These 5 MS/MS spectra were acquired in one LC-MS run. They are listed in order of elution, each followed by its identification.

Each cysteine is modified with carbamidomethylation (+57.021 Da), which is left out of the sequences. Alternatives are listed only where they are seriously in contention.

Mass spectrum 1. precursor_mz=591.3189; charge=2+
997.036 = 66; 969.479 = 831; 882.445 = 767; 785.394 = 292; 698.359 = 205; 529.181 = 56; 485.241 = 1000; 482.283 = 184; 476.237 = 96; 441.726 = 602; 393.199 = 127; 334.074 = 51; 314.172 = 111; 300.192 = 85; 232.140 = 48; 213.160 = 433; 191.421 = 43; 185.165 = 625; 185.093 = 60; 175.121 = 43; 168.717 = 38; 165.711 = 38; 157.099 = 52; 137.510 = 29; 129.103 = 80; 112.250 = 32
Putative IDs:
1. LVSPSSEHLGR (confidence 99%)
Formula: C50H84N16O17; Error: +2.7 ppm; Backbone bonds with an ion: 7 of 10; Species: Homo sapiens; Neutral mass: 1180.623 Da
Peak annotations:
ion	m/z
internal SP-CO	157.099
y1+	175.121
internal SP	185.093
a2+	185.165
b2+	213.160
y2+	232.140
b3+	300.192
y7++	393.199
y8++	441.726
y9-H2O++	476.237
y4+	482.283
y9++	485.241
y6+	698.359
y7+	785.394
y8+	882.445
y9+	969.479

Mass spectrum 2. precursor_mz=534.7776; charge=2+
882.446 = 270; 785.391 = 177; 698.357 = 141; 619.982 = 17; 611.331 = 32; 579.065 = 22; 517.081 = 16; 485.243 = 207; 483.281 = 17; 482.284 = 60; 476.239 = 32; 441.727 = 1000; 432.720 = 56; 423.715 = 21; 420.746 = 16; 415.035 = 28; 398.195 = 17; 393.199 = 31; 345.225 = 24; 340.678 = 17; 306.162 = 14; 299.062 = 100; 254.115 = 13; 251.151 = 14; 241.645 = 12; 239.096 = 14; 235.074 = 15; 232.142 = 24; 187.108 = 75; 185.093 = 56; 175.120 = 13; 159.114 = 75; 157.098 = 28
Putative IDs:
1. VSPSSEHLGR (confidence 99%)
Formula: C44H73N15O16; Error: +4.4 ppm; Backbone bonds with an ion: 9 of 9; Species: Homo sapiens; Neutral mass: 1067.541 Da
Peak annotations:
ion	m/z
internal SP-CO	157.098
a2+	159.114
y1+	175.120
internal SP	185.093
b2+	187.108
y2+	232.142
internal HL	251.151
y6-H2O++	340.678
y3+	345.225
y7++	393.199
y8-H2O++	432.720
y8++	441.727
y9-H2O++	476.239
y4+	482.284
y9++	485.243
y5+	611.331
y6+	698.357
y7+	785.391
y8+	882.446

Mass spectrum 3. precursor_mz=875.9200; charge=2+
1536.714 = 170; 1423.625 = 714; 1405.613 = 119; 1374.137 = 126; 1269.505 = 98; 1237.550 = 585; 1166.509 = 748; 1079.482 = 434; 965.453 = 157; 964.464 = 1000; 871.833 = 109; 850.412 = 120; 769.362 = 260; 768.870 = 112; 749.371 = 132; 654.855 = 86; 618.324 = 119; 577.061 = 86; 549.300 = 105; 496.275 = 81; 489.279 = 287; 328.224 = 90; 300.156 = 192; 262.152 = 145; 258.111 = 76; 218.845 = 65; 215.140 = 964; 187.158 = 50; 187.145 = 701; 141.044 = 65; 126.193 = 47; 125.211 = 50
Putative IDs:
1. TLIGEASDGGTMENLSR (confidence 99%)
Formula: C70H119N21O29S; Error: +2.9 ppm; Backbone bonds with an ion: 11 of 16; Species: Homo sapiens; Neutral mass: 1749.825 Da
Peak annotations:
ion	m/z
a2+	187.145
b2+	215.140
internal GEA	258.111
y2+	262.152
internal IGE	300.156
b3+	328.224
y4+	489.279
b5-H2O+	496.275
y5+	618.324
y6+	749.371
y7+	850.412
y9+	964.464
y10+	1079.482
y11+	1166.509
y12+	1237.550
y14-H2O+	1405.613
y14+	1423.625
y15+	1536.714

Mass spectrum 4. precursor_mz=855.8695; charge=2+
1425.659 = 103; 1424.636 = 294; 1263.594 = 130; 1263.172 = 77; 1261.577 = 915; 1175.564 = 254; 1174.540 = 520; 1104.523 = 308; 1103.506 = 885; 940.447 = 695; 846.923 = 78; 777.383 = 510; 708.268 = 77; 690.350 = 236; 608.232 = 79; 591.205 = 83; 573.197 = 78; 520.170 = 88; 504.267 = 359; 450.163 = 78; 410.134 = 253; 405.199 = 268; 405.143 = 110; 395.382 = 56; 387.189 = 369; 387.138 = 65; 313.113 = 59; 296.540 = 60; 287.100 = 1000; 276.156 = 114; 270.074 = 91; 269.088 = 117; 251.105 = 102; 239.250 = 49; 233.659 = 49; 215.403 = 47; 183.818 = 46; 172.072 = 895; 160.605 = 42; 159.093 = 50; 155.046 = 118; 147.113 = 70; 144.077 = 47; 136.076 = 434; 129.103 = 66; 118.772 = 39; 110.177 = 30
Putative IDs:
1. NGDYSAYYSWVEEK (confidence 99%)
Formula: C78H103N17O27; Error: +2.1 ppm; Backbone bonds with an ion: 12 of 13; Species: Homo sapiens; Neutral mass: 1709.724 Da
Peak annotations:
ion	m/z
y1-H2O+	129.103
Imm-Y	136.076
a2+	144.077
y1+	147.113
b2-NH3+	155.046
Imm-W	159.093
b2+	172.072
internal YS	251.105
b3-H2O+	269.088
b3-NH3+	270.074
y2+	276.156
b3+	287.100
y3-H2O+	387.189
y3+	405.199
b4+	450.163
y4+	504.267
b5-NH3+	520.170
b6-NH3+	591.205
b6+	608.232
y5+	690.350
y6+	777.383
y7+	940.447
y8+	1103.506
y9+	1174.540
y10+	1261.577
y11+	1424.636

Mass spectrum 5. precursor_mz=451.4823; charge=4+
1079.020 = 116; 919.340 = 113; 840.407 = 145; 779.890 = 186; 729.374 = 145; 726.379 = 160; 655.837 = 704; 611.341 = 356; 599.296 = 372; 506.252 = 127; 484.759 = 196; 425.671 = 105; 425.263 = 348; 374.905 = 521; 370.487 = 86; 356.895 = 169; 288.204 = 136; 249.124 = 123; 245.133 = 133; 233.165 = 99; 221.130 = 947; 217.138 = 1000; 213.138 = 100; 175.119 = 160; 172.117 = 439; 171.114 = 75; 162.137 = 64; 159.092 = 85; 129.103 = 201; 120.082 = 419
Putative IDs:
1. MITFLNDKNDWHLR (confidence 99%)
Formula: C81H123N23O22S; Error: +3.7 ppm; Backbone bonds with an ion: 11 of 13; Species: Homo sapiens; Neutral mass: 1801.900 Da
Peak annotations:
ion	m/z
Imm-F	120.082
Imm-W	159.092
y1+	175.119
y3++	213.138
a2+	217.138
internal TF-CO	221.130
b2+	245.133
internal TF	249.124
y2+	288.204
y3+	425.263
y7++	484.759
y9++	599.296
y4+	611.341
y10++	655.837
y5+	726.379
y11++	729.374
y12++	779.890
y6+	840.407

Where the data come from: Species of origin: Homo sapiens. The fragmentation method was HCD.